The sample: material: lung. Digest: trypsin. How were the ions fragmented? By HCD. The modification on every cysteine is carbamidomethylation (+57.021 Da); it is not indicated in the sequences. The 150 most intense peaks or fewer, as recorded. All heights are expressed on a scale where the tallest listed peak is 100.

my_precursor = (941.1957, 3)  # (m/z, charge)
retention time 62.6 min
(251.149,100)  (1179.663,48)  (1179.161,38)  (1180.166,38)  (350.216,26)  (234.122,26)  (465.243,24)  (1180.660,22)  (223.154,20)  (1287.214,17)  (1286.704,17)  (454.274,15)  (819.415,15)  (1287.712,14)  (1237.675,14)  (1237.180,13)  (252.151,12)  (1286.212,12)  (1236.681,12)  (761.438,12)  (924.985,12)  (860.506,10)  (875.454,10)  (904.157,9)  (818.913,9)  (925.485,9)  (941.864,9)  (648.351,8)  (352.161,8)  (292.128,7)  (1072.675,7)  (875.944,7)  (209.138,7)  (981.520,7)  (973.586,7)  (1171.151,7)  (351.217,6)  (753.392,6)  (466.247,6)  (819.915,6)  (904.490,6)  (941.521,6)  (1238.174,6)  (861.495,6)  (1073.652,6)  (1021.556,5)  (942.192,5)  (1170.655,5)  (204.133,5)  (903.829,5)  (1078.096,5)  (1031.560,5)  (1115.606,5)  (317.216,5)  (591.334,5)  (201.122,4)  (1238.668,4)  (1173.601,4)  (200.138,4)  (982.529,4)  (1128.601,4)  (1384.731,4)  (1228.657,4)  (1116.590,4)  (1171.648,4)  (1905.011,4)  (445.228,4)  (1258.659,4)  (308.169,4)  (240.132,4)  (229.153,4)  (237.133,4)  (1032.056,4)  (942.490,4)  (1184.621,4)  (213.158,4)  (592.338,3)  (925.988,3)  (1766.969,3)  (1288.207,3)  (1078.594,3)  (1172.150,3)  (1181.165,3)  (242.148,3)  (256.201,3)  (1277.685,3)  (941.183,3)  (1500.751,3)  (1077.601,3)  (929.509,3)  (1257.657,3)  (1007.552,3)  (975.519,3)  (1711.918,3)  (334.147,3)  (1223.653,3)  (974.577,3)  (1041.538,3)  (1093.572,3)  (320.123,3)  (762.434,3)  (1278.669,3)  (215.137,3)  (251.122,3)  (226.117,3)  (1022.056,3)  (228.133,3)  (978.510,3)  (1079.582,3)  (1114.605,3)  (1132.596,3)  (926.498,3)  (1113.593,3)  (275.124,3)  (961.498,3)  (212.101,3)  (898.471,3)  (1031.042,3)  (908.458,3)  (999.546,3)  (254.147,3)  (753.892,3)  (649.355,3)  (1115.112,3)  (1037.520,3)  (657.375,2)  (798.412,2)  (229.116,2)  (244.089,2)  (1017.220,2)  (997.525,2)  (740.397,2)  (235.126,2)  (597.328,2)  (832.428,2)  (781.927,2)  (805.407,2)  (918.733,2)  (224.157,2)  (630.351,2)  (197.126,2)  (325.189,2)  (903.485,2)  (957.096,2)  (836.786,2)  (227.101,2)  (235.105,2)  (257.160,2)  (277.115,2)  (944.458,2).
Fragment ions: 251.149 b2; 1179.663 y21(2+) iso1; 1179.161 y21(2+); 1180.166 y21(2+) iso2; 350.216 b3; 465.243 b4; 1180.660 y21(2+) iso3; 223.154 a2; 1287.214 y23(2+) iso2; 1286.704 y23(2+) iso1; 454.274 y4; 819.415 b14(2+) iso1; 1287.712 y23(2+) iso3; 1237.675 y22(2+) iso2; 1237.180 y22(2+) iso1; 252.151 b2 iso1; 1286.212 y23(2+); 1236.681 y22(2+); 761.438 y7; 924.985 b16(2+); 860.506 y8; 875.454 b15(2+); 818.913 b14(2+); 925.485 b16(2+) iso1; 648.351 y6; 352.161 internal HVD; 209.138 internal HV-CO; 973.586 y9; 1171.151 y21-NH3(2+) iso1; 351.217 b3 iso1; 753.392 b13(2+); 466.247 b4 iso1; 819.915 b14(2+) iso2; 941.521 p(3+) iso1; 1238.174 y22(2+) iso3; 1170.655 y21-NH3(2+); 204.133 y2; 317.216 y3; 591.334 y5; 1171.648 y21-NH3(2+) iso2; 445.228 internal LGHH; 308.169 internal LGH; 237.133 internal HV; 213.158 internal IV; 592.338 y5 iso1; 925.988 b16(2+) iso2; 1172.150 y21-NH3(2+) iso3; 1277.685 y23-NH3(2+); 941.183 p(3+); 926.498 b16(2+) iso3; 275.124 internal HH; 753.892 b13(2+) iso1; 649.355 y6 iso1; 244.089 internal EN; 224.157 a2 iso1; 227.101 internal PE
Peptide: LHVDPENFRLLGNMIVIVLGHHLGK
Reliability: 99%
PTMs: none
Calculated mass: 2820.5585 Da
Precursor error: +2.4 ppm
Backbone bonds with an ion: 14 of 24
Precursor neutral mass: 2820.565 Da
Stretches of unproven order: L1-H2, P5-N13, G24-K25